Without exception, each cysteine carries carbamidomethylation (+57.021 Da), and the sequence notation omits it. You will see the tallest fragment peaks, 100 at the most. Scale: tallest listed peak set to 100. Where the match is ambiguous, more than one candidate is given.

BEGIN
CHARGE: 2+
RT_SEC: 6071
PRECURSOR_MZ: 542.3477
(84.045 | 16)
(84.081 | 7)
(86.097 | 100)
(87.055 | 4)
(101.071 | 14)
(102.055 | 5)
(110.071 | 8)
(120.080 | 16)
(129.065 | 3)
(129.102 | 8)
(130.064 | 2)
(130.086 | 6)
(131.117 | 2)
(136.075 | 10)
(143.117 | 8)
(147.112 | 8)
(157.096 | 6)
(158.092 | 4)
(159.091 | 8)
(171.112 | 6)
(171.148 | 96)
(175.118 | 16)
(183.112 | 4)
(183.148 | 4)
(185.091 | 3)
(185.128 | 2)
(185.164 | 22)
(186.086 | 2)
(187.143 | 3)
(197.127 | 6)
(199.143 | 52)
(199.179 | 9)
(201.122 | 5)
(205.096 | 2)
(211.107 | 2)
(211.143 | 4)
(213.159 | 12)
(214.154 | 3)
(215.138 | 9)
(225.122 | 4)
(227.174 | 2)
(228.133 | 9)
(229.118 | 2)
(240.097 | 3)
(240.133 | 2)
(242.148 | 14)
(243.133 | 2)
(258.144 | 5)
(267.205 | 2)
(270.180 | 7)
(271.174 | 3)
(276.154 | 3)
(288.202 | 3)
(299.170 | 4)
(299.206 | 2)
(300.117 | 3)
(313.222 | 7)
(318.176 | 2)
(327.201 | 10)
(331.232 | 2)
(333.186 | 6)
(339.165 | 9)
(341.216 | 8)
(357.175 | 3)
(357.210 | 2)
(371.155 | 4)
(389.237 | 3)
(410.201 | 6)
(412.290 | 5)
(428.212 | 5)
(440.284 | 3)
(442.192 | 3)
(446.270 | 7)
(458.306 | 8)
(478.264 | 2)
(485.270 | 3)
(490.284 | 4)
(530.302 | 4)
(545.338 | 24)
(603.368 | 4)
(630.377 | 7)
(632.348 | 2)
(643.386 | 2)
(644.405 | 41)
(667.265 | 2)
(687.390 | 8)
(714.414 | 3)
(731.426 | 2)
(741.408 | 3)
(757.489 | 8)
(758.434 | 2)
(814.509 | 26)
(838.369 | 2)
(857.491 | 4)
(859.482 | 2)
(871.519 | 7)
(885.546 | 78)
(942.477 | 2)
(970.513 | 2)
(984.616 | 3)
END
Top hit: VVAGIVSGILR (prob. 0.99)
Molecular formula: C49H90N14O13 | Precursor error: -0.3 ppm | Bond coverage: 9 of 10 | Source protein: GTPase IMAP family member 7-like (LOC115591705, A0A671V9X4) | Position in protein: 348-358 | Protein's organism: Sparus aurata | Measured neutral mass: 1082.681 Da
Annotation: 86.097 is immonium L/I; 101.071 is int AG-CO; 129.065 is int AG; 143.117 is int VA-CO; 158.092 is y1-NH3; 171.112 is int VA; 171.148 is a2; 175.118 is y1; 185.164 is int IV-CO; 199.143 is b2; 199.179 is int IL-CO; 213.159 is int IV; 227.174 is int IL; 228.133 is int VAG; 240.133 is int SGI-H2O; 242.148 is int AGI; 258.144 is int SGI; 270.180 is b3; 271.174 is y2-NH3; 288.202 is y2; 299.206 is a4; 327.201 is b4; 341.216 is int VAGI; 357.210 is int GIVS; 412.290 is a5; 440.284 is b5; 458.306 is y4; 545.338 is y5; 644.405 is y6; 757.489 is y7; 814.509 is y8; 885.546 is y9; 984.616 is y10
Another precursor seems to contribute: ELNALVQQQLTLEK (3+, m/z 542.97): 147.112 is y1; 243.133 is b2; 276.154 is y2; 357.175 is b3; 389.237 is y3; 428.212 is b4; 490.284 is y4; 603.368 is y5; 731.426 is y6; 859.482 is y7

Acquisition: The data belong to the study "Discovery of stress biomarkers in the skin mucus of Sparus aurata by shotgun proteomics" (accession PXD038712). The specimen is from Sparus aurata. Conditions of this sample: material: skin mucus; treatment: hypoxia. Digest: trypsin. The instrument was Q Exactive.